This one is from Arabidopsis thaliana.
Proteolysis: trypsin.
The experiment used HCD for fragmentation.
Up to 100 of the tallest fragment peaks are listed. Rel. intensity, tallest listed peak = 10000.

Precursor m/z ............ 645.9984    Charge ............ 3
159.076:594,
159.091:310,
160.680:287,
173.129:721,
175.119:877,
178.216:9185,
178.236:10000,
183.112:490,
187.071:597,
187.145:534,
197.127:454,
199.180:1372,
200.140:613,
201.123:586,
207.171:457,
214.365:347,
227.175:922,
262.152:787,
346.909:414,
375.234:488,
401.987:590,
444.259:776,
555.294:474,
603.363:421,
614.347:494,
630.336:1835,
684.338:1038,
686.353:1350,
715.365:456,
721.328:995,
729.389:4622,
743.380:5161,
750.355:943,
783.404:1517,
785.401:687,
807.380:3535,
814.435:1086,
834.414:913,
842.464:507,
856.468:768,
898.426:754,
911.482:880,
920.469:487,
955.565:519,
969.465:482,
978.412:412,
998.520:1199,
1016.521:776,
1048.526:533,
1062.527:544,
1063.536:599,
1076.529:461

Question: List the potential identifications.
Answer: KATVDVDLSSLGGGM(+15.99)NISR [near certain]

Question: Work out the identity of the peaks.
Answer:
| m/z | ion |
|---|---|
| 743.380 | y8-64 |
| 729.389 | b7 |
| 807.380 | y8 |
| 998.520 | b10-18 |
| 750.355 | y7 |
| 911.482 | b9-18 |
| 175.119 | y1 |
| 262.152 | y2 |
| 1016.521 | b10 |
| 856.468 | y9-64 |
| 200.140 | b2 |
| 842.464 | b8 |
| 614.347 | b6 |
| 183.112 | b2-17 |
| 375.234 | y3 |
| 920.469 | y9 |
| 1076.529 | y11-18 |
| 715.365 | b15-18^2 |

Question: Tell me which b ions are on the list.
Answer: b2, b6, b7, b8 and b10.

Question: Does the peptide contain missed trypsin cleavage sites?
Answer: Yes; the enzyme missed 1, after K1.

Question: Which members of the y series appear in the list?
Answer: y1, y2, y3, y7, y8 and y9.